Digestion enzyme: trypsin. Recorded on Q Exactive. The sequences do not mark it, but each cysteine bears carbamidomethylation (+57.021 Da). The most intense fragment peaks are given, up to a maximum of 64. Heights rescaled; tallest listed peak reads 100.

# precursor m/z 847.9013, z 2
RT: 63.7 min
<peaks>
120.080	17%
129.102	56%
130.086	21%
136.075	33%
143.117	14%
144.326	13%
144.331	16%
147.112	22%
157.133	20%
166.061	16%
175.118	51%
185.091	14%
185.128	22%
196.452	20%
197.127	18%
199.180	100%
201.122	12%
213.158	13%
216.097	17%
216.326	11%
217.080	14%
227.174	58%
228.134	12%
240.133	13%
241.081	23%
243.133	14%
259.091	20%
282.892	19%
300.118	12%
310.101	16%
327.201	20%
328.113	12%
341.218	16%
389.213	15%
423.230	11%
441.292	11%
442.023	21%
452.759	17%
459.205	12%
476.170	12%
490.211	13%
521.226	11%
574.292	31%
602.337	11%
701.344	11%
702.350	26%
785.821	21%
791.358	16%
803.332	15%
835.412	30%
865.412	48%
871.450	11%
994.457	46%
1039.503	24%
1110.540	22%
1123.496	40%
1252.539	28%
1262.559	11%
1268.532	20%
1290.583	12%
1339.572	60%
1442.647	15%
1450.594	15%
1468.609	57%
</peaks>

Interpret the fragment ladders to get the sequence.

The neutral mass of the precursor (m/z 847.9013, 2+) is 1693.788 Da.

y ladder, read from the C-terminal end, beginning with water plus a proton (19.018):
y1 175.118: +156.100 = R
y3 389.213: +214.095 = possibly D + V
y5 574.292: +185.079 = possibly A + N, or G + Q
y6 702.350: +128.058 = Q
y7 865.412: +163.062 = Y
y8 994.457: +129.045 = E
y9 1123.496: +129.039 = E
y10 1252.539: +129.043 = E
y11 1339.572: +87.033 = S
y12 1468.609: +129.037 = E
Delta (MH+ - last y): 226.19 = possibly L/I + L/I

Partial sequence: {226.19}ESEEEYQ{185.079}{214.095}R.

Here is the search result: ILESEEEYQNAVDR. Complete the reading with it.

226.19 = IL (calculated 226.168)
185.079 = NA (calculated 185.080)
214.095 = VD (calculated 214.095)
Total: 1693.780 Da calculated, 1693.788 Da from the precursor.

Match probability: 0.99
Peak annotations:
175.118  y1
389.213  y3
574.292  y5
702.350  y6
865.412  y7
994.457  y8
1123.496  y9
1252.539  y10
1339.572  y11
1468.609  y12
791.358  y13²⁺
227.174  b2
1450.594  y12-H2O
199.180  a2
217.080  int ES
241.081  int EE-H2O
243.133  int LE
259.091  int EE
459.205  int LESE
136.075  Y immonium